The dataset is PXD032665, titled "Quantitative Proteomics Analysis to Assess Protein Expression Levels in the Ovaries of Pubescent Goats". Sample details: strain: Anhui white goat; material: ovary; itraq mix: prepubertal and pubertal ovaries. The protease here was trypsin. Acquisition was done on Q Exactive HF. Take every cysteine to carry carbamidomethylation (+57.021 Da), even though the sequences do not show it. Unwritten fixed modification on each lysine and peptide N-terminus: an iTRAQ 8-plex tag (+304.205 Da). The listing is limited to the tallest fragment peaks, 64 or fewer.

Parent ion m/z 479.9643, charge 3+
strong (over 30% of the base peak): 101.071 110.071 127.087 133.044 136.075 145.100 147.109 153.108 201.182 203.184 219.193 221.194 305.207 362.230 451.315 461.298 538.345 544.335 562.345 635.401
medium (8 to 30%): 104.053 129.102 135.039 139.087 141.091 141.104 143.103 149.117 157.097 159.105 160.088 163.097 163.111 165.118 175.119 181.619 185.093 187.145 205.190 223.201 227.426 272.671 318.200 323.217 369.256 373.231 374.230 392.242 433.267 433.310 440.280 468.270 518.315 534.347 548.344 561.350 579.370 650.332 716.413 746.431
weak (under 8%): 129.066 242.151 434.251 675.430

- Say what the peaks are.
  101.071 = immonium Q, 305.207 = whole tag, 318.200 = y3^2, 362.230 = b1, 373.231 = y4-H2O^2, 433.310 = a2, 451.315 = y1, 461.298 = b2, 534.347 = a3, 538.345 = y2, 544.335 = b3-H2O, 562.345 = b3, 635.401 = y3, 675.430 = b4, 746.431 = y4-NH3

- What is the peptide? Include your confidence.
  GVTIQPSK, confident, 99%

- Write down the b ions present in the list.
  b1, b2, b3 and b4.

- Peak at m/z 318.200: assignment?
  Ion y3^2 is the peak at m/z 318.200: the last 3 residues (PSK), charge 2+.

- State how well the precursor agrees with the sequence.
  The deviation from the calculated m/z of 479.9677 is -7.1 ppm.

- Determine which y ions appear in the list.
  y1, y2 and y3.